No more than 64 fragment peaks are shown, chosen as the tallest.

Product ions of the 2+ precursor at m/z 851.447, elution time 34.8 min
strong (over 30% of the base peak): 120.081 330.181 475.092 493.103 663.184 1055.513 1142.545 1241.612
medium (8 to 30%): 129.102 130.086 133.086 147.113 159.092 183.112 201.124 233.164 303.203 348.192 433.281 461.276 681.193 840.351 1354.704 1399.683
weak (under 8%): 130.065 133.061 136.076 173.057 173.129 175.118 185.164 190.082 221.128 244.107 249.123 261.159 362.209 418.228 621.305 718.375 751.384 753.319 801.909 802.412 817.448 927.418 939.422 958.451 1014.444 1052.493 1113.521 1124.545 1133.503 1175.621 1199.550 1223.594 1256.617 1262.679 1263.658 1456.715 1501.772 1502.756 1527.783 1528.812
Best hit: VTFIVSPGSNFIDGVK, carrying a sodium ion in place of a proton (+21.982 Da) at an undetermined site [90%]
Source protein: Glideosome-associated protein 50 (GAP50, Q8I2X3)
Peak identities:
ion	m/z
immonium F	120.081
y1-H2O+	129.102
y1-NH3+	130.086
y1+	147.113
a2+	173.129
b2-H2O+	183.112
b2+	201.124
int. TF-CO	221.128
int. FI-CO	233.164
int. TF	249.123
int. FI	261.159
y3+	303.203
b3-H2O+	330.181
b3+	348.192
int. TFI	362.209
a4+	433.281
b4+	461.276
y12++	621.305
y14++	751.384
y15++	801.909
y15++ M+1	802.412
y10+	1055.513
y11-H2O+	1124.545
y11+	1142.545
y12-H2O+	1223.594
y12+	1241.612
b12+	1262.679
y13+	1354.704
b13+	1399.683
b14+	1456.715
y14+	1501.772

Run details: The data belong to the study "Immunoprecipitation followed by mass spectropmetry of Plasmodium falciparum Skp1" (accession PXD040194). The sample was sourced from Plasmodium falciparum 3D7. Digest: trypsin. Acquisition details: instrument Q Exactive HF, fragmentation HCD.